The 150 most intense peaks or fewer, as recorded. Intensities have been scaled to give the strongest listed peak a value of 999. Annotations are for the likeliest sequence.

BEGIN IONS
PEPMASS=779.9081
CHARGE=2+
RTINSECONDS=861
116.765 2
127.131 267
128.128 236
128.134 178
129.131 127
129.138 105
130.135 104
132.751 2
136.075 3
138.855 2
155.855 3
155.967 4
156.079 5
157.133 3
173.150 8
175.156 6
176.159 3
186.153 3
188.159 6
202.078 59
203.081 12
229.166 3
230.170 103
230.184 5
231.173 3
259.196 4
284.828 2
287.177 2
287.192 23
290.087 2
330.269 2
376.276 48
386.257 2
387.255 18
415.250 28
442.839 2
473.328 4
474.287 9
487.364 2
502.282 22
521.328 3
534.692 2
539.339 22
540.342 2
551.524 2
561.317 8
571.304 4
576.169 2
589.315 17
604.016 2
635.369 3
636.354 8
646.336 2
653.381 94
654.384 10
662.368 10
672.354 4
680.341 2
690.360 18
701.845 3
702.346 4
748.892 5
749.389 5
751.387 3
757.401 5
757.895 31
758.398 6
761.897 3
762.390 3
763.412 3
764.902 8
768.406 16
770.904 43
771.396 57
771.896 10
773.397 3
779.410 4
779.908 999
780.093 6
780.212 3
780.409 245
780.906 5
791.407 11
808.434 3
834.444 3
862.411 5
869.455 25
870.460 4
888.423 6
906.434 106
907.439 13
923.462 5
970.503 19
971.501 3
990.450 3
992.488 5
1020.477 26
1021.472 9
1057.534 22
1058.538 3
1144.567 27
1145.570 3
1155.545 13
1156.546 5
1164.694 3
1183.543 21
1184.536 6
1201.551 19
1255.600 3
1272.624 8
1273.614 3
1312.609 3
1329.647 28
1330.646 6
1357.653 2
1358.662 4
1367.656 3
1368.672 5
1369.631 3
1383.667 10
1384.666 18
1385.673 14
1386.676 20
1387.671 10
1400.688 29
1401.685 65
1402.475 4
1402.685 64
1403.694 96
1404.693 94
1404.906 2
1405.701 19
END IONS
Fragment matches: 376.276: y(1); 539.339: y(2); 653.381: y(3); 768.406: y(4); 869.455: y(5); 970.503: y(6); 1057.534: y(7); 1144.567: y(8); 1272.624: y(9); 287.192: b(1); 415.250: b(2); 502.282: b(3); 589.315: b(4); 690.360: b(5); 791.407: b(6); 906.434: b(7); 1020.477: b(8); 1183.543: b(9); 521.328: y(2)-H2O; 635.369: y(3)-H2O; 636.354: y(3)-NH3; 751.387: y(4)-NH3; 1255.600: y(9)-NH3; 571.304: b(4)-H2O; 672.354: b(5)-H2O; 773.397: b(6)-H2O; 888.423: b(7)-H2O; 259.196: a(1); 387.255: a(2); 474.287: a(3); 561.317: a(4); 662.368: a(5); 763.412: a(6); 992.488: a(8); 1155.545: a(9); 770.904: precursor-H2O++; 771.396: precursor-NH3++; 779.908: precursor++; 136.075: immonium Y; 230.170: intact tag; 127.131: reporter ion; 128.128: reporter ion; 128.134: reporter ion; 129.131: reporter ion; 129.138: reporter ion; 130.135: reporter ion; 231.173: intact tag M+1; 540.342: y(2) M+1; 654.384: y(3) M+1; 771.896: precursor-NH3++ M+1; 780.409: precursor++ M+1; 780.906: precursor++ M+2; 870.460: y(5) M+1; 907.439: b(7) M+1; 971.501: y(6) M+1; 1021.472: b(8) M+1; 1058.538: y(7) M+1; 1145.570: y(8) M+1; 1156.546: a(9) M+1; 1184.536: b(9) M+1
Call: (tmt)-GQSSTTDNYK(tmt) (confidence 99%)
Monoisotopic mass: 1557.8040 Da
Precursor error: -1.5 ppm
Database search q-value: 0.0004
From protein: Opacity protein (AOB46_12215, A0A0N0IVZ2)
Specificity: one end was not made by the enzyme

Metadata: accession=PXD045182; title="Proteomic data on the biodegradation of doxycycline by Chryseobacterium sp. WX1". Species of origin: Chryseobacterium sp. P567. The digest was prepared with trypsin. The instrument was Orbitrap Exploris 480, and the fragmentation method was HCD.